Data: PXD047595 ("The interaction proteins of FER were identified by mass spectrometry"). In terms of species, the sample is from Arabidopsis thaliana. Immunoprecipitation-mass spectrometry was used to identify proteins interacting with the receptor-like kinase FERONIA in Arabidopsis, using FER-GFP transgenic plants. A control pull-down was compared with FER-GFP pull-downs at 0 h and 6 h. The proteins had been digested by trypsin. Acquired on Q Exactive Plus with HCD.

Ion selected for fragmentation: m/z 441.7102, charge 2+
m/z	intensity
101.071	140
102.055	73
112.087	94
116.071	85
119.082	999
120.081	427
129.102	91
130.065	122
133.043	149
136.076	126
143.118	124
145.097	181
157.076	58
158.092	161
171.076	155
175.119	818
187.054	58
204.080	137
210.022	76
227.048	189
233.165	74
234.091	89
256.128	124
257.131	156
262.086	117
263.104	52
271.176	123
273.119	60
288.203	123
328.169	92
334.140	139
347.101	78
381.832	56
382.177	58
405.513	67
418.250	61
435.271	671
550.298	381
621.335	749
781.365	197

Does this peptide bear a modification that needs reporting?
Yes, list carbamidomethylation on C2.

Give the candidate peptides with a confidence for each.
1. TC[Carbamidomethyl]ADFLR [0.99]

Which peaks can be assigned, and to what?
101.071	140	?
102.055	73	?
112.087	94	imm R-NH3
116.071	85	?
119.082	999	?
120.081	427	imm F
129.102	91	?
130.065	122	?
133.043	149	imm C(cam)
136.076	126	?
143.118	124	?
145.097	181	?
157.076	58	?
158.092	161	y1-NH3
171.076	155	?
175.119	818	y1
187.054	58	?
204.080	137	?
210.022	76	?
227.048	189	?
233.165	74	?
234.091	89	a2
256.128	124	?
257.131	156	?
262.086	117	b2
263.104	52	internal DF
271.176	123	y2-NH3
273.119	60	?
288.203	123	y2
328.169	92	?
334.140	139	internal ADF
347.101	78	internal C[Carbamidomethyl]AD
381.832	56	?
382.177	58	y6-H2O++
405.513	67	?
418.250	61	?
435.271	671	y3
550.298	381	y4
621.335	749	y5
781.365	197	y6

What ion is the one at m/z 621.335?
The annotation at m/z 621.335 is y5, which stands for the last 5 residues (ADFLR), charge 1+.

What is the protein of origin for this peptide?
Catalase-2 (CAT2, P25819), residues 85 to 91; the same sequence is also encoded elsewhere (other genes: 7).